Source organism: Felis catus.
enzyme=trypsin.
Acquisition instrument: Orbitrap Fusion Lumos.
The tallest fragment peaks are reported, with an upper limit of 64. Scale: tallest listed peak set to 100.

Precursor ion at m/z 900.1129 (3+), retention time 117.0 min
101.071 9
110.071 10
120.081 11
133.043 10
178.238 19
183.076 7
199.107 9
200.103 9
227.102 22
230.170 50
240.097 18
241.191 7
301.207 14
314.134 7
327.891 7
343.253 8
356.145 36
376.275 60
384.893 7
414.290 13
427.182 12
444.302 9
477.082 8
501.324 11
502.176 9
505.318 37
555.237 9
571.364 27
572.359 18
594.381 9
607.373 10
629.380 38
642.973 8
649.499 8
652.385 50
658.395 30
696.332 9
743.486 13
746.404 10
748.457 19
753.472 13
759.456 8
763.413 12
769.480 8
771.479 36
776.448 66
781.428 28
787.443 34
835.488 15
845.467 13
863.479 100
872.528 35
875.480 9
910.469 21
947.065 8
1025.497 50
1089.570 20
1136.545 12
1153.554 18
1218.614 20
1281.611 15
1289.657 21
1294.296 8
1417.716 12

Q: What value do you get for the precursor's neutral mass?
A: M = (m/z − 1.00728) × 3 = 2697.317 Da.

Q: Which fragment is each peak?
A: {"863.48": "b7", "776.45": "b6", "376.28": "y1", "1025.50": "y6", "230.17": "cleaved tag", "652.39": "y3", "629.38": "b5", "505.32": "y2", "356.15": "PEE internal", "781.43": "y4", "227.10": "PE internal", "1289.66": "b11", "910.47": "y5", "1218.61": "b10", "1089.57": "b9", "748.46": "a6", "1153.55": "y7", "572.36": "b4", "1281.61": "y8", "835.49": "a7", "301.21": "b1", "414.29": "b2", "845.47": "b7-H2O", "427.18": "PEEA internal", "1417.72": "b12", "763.41": "y4-H2O", "501.32": "b3", "120.08": "imm. F", "199.11": "PE-CO internal", "696.33": "y9-H2O 2+", "502.18": "QDEE internal", "555.24": "PEEAQ internal", "200.10": "AQ internal", "101.07": "imm. Q", "314.13": "SPE internal"}

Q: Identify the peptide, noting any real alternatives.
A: (+229.16)-ALSAGFSPEEAQQQDEEFEK(+229.16), 99%

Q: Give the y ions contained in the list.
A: y1, y2, y3, y4, y5, y6, y7 and y8.

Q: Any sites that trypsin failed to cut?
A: There are none.